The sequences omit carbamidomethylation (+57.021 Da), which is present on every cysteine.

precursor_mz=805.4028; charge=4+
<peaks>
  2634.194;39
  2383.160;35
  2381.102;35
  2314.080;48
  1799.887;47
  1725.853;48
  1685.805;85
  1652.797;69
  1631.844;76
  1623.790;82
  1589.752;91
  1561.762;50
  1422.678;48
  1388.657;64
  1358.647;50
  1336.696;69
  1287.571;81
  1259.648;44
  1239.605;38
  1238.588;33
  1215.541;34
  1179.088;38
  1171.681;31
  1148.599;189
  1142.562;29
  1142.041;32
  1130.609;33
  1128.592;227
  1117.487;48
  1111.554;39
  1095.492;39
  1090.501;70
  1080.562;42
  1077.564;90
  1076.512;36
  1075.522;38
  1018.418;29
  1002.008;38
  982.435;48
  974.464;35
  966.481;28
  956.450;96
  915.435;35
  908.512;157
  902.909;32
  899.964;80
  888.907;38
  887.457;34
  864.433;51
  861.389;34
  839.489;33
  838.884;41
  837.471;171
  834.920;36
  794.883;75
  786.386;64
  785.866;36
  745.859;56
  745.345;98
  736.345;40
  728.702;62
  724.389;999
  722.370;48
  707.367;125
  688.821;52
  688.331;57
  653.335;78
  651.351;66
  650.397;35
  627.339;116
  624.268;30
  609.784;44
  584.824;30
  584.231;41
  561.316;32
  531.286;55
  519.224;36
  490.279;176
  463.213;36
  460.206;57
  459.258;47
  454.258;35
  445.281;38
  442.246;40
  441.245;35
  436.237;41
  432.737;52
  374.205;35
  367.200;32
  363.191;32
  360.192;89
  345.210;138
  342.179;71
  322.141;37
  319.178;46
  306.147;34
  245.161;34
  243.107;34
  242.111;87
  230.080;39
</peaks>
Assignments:
* 490.279 = y4
* 627.339 = y5 +H
* 724.389 = y6 +P
* 837.471 = y7 +L
* 908.512 = y8 +A
* 1128.592 = y10 +GY
* 2634.194 = y24
* 1238.588 = b13
* 688.331 = b14++ +H
* 745.345 = b15++ +N
* 794.883 = b16++ +V
* 1685.805 = b17 +P
* 899.964 = b18++ +I
* 707.367 = y6-NH3
* 1111.554 = y10-NH3
* 1179.088 = y21-H2O++
* 242.111 = b3-H2O
* 454.258 = b5-H2O
* 736.345 = b15-H2O++
* 785.866 = b16-H2O++
* 1239.605 = b24-NH3++
* 374.205 = int PIY
Candidate sequences: {"TTGIVLDSGDGVTHNVPIYEGYALPHAIMR, carrying a sodium ion in place of a proton (+21.982 Da) at an undetermined site": 0.40}
Observed mass: 3217.582 Da

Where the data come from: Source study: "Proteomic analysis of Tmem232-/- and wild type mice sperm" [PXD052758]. The sample was taken from Mus musculus. The sample: material: sperm from caudal epididymis; time: 8 weeks old; multiplexed genotypes: Tmem232 knockout and wild type. Digested with trypsin. Acquisition instrument: timsTOF Pro. The peak lists were processed by MaxQuant, which moves fragments of known charge to their 1+ m/z.